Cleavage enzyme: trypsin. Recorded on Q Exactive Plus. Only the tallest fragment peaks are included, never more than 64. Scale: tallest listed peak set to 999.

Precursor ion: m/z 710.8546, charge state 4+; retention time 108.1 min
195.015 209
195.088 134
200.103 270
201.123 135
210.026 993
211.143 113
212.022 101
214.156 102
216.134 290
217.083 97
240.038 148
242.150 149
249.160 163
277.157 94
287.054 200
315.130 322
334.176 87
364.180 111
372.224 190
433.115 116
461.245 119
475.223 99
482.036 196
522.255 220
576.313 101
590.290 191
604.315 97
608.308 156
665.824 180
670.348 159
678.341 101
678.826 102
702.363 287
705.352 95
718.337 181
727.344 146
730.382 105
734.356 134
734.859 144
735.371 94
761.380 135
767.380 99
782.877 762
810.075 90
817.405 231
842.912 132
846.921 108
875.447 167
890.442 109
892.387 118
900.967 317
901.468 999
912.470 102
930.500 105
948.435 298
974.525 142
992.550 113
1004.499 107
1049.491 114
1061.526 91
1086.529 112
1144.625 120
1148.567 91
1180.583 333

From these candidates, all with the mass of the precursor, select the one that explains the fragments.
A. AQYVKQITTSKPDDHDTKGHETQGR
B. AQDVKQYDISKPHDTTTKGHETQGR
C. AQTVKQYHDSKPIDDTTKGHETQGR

Option B: AQDVKQYDISKPHDTTTKGHETQGR. Matches among the b and y ions: 7 for A, 20 for B and 7 for C.

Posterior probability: 99%
Fragment assignments: 200.10 b2 | 315.13 b3 | 364.18 y6++ | 461.25 y4 | 522.26 y14+++ | 590.29 y5 | 608.31 y11++ | 665.82 y12++ | 670.35 b6 | 678.34 b12-H2O++ | 705.35 b19+++ | 727.34 y6 | 734.36 y13++ | 734.86 y13++ isotope | 782.88 y14++ | 846.92 y15++ | 890.44 y16++ | 912.47 y8 | 948.44 b8 | 1004.50 y18++ | 1061.53 b9 | 1148.57 b10